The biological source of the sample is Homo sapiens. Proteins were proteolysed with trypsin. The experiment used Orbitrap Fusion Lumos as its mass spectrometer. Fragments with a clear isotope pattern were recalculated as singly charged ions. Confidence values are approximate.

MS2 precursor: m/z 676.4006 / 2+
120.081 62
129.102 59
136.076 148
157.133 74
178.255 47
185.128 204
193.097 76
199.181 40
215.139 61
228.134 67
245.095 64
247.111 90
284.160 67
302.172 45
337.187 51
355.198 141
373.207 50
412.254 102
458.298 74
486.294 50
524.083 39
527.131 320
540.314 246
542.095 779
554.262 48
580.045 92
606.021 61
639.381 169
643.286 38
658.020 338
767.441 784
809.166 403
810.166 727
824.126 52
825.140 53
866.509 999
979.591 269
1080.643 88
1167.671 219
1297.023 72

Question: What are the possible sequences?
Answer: LASTLVQVQQVR(+10.01), probability 0.99

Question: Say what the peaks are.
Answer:
a2	157.133
b2	185.128
internal TL	215.139
internal VQ	228.134
internal STL-H2O	284.160
internal STL	302.172
b4-H2O	355.198
b4	373.207
y3	412.254
a5	458.298
b5	486.294
y4	540.314
y5	639.381
y6	767.441
y7	866.509
y8	979.591
y9	1080.643
b11	1167.671